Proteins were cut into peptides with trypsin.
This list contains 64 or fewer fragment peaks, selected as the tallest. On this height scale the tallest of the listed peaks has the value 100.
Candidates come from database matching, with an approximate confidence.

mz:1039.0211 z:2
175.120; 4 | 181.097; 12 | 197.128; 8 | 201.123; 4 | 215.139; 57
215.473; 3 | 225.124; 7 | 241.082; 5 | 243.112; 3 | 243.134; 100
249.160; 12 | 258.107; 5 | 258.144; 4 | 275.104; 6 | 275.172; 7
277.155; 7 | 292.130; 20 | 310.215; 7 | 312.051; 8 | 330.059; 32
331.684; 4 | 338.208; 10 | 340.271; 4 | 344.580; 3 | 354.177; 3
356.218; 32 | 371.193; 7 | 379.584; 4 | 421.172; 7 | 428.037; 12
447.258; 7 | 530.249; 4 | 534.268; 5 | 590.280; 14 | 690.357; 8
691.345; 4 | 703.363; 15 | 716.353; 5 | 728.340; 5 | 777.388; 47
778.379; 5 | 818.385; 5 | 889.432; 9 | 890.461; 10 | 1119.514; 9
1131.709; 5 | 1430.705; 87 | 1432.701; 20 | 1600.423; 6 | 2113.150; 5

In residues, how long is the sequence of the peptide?
18 amino acid residues.

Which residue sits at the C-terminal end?
It is lysine (K).

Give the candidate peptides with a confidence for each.
ELIYQPTLTEADLADEQK
Chance of being right: 99%
Alternatives: -

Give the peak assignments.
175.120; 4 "?" | 181.097; 12 "?" | 197.128; 8 "?" | 201.123; 4 "?" | 215.139; 57 "a2"
215.473; 3 "?" | 225.124; 7 "b2-H2O" | 241.082; 5 "?" | 243.112; 3 "?" | 243.134; 100 "b2"
249.160; 12 "IY-CO internal" | 258.107; 5 "EQ internal" | 258.144; 4 "y2-NH3" | 275.104; 6 "?" | 275.172; 7 "y2"
277.155; 7 "IY internal" | 292.130; 20 "YQ internal" | 310.215; 7 "?" | 312.051; 8 "?" | 330.059; 32 "?"
331.684; 4 "?" | 338.208; 10 "b3-H2O" | 340.271; 4 "?" | 344.580; 3 "?" | 354.177; 3 "?"
356.218; 32 "b3" | 371.193; 7 "ADLA internal" | 379.584; 4 "?" | 421.172; 7 "?" | 428.037; 12 "?"
447.258; 7 "?" | 530.249; 4 "?" | 534.268; 5 "?" | 590.280; 14 "y5" | 690.357; 8 "?"
691.345; 4 "?" | 703.363; 15 "y6" | 716.353; 5 "?" | 728.340; 5 "?" | 777.388; 47 "?"
778.379; 5 "?" | 818.385; 5 "y7" | 889.432; 9 "y8" | 890.461; 10 "?" | 1119.514; 9 "y10"
1131.709; 5 "?" | 1430.705; 87 "y13" | 1432.701; 20 "?" | 1600.423; 6 "?" | 2113.150; 5 "?"

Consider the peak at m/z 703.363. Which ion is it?
m/z 703.363 represents y6, namely the last 6 residues (LADEQK), charge 1+.

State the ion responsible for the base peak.
The peak at m/z 243.134 belongs to b2, i.e. the first 2 residues (EL), charge 1+.

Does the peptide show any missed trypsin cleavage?
The peptide contains none.